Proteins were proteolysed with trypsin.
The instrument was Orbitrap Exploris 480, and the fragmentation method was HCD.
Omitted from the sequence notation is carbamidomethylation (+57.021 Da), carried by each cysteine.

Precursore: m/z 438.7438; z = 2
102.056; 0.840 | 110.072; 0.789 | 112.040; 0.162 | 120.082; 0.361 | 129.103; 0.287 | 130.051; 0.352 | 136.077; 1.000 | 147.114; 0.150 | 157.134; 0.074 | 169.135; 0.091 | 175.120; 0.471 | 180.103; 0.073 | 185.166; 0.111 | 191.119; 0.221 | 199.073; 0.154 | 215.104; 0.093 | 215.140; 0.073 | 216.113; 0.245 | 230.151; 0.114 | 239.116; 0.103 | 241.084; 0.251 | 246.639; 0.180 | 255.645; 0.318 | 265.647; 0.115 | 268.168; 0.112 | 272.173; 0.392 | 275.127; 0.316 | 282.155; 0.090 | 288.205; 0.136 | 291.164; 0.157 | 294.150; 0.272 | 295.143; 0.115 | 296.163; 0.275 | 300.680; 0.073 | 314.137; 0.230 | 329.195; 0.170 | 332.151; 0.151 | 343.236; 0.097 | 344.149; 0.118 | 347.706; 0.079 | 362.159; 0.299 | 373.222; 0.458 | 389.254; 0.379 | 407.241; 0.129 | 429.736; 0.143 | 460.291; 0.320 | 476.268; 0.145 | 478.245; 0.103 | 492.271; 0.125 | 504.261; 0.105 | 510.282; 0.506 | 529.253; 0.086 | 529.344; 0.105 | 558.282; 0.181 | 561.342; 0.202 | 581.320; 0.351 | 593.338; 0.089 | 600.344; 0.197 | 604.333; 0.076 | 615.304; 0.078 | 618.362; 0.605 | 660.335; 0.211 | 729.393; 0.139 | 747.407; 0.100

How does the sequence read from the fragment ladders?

The neutral mass is 875.473 Da for the 2+ precursor at m/z 438.7438.

y ladder from the C-terminus, baseline water + proton = 19.018:
y1 175.120: +156.102 = R
y2 272.173: +97.053 = P
y3 373.222: +101.049 = T
y4 510.282: +137.060 = H
y5 581.320: +71.038 = A
MH+ minus the last y ion: 295.16 = an unassigned stretch

b ladder (N-terminus first), start = proton (1.007):
b(n) 112.040: +111.033 = an unassigned stretch
b(n) 296.163: +184.123 = a gap (could be A + L/I, in either order)
b(n) 504.261: +208.098 = a gap (could be A + H, in either order)
Subtracting water and the last b ion from MH+: 354.21 = an unassigned stretch

Putting the steps together: [111.033][184.123]AHTPR. This is not a full sequence.

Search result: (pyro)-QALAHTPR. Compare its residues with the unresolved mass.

(pyro)-Q weighs 111.032, for the gap of 111.033.
AL weighs 184.121, for the gap of 184.123.
The peptide's calculated mass is 875.461 Da.

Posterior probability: 90%
Annotation: 175.120 y1, 272.173 y2, 373.222 y3, 510.282 y4, 255.645 y4^2, 581.320 y5, 291.164 y5^2, 347.706 y6^2, 112.040 b1, 296.163 b3, 504.261 b5, 492.271 y4-H2O, 246.639 y4-H2O^2, 282.155 y5-H2O^2, 294.150 b6-H2O^2, 268.168 a3, 476.268 a5, 429.736 precursor-H2O^2, 110.072 Imm-H